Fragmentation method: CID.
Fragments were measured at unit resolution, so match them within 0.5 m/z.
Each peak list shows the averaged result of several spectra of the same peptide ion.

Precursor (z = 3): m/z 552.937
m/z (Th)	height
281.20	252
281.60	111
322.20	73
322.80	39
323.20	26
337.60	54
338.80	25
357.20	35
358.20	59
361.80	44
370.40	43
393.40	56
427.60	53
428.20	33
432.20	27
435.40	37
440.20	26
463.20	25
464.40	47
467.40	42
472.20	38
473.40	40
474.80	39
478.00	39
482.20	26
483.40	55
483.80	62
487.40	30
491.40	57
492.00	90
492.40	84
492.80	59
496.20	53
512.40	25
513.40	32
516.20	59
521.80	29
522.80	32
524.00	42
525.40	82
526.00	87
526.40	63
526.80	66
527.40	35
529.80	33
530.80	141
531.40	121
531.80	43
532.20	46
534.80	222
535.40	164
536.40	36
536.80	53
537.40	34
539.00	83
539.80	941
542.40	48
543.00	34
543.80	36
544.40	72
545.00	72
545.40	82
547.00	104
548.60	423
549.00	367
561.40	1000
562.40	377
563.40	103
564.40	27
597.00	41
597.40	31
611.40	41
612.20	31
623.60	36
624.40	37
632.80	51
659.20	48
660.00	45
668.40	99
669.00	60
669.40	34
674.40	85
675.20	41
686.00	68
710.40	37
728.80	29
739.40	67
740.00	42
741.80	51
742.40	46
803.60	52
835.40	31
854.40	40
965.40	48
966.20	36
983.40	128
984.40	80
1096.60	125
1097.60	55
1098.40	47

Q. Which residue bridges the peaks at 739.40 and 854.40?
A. Delta = 115.00; match: aspartate (D) (residue mass 115.03).

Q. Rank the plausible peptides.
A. DHSGTIGADELPAAFR 99%

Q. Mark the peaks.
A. 561.40 y5; 539.80 b11-H2O++; 548.60 b11++; 562.40 y5 M+1; 281.20 y5++; 983.40 b10; 1096.60 b11; 547.00 prec-H2O+++; 668.40 b7 or b14++; 492.00 b10++; 674.40 y6; 984.40 b10 M+1; 739.40 b8; 1097.60 b11 M+1; 464.40 y4; 611.40 b6; 854.40 b9

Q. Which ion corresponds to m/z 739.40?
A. You are looking at b8 at m/z 739.40, which corresponds to the first 8 residues (DHSGTIGA), charge 1+.

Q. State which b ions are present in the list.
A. b6, b8, b9, b10 and b11.